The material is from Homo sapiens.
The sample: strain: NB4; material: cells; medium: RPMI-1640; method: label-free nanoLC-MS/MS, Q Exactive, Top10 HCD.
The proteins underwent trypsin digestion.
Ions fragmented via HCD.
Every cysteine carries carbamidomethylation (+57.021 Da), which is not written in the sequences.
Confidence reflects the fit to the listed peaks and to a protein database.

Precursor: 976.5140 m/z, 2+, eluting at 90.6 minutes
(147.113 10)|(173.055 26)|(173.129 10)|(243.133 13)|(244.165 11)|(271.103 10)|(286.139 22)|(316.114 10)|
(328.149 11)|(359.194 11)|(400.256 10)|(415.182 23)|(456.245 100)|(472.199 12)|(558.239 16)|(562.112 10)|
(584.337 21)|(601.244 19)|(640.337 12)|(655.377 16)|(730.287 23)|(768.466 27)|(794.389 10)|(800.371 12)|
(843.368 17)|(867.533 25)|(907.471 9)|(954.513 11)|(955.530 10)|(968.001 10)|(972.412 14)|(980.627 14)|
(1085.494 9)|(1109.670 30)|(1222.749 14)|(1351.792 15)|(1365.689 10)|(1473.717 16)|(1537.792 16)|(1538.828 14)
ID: [+43.0058]-EIEGEEIEIVLAKPPDK
Estimated confidence: 99%
Calculated mass: 1951.0150 Da; Intensity explained: 71%; Bond coverage: 15 of 16; Protein: Heterogeneous nuclear ribonucleoprotein R (HNRNPR, O43390); Position in protein: 398-414
Labelled peaks: 147.113 y1 +K | 359.194 y3 +PD | 456.245 y4 +P | 584.337 y5 +K | 655.377 y6 +A | 768.466 y7 +L | 867.533 y8 +V | 980.627 y9 +I | 1109.670 y10 +E | 1222.749 y11 +I | 1351.792 y12 +E | 173.055 b1 +[+43.0058]-E | 286.139 b2 +I | 415.182 b3 +E | 472.199 b4 +G | 601.244 b5 +E | 730.287 b6 +E | 843.368 b7 +I | 972.412 b8 +E | 1085.494 b9 +I | 968.001 p-NH3 2+ | 243.133 int(IE) | 316.114 int(EGE)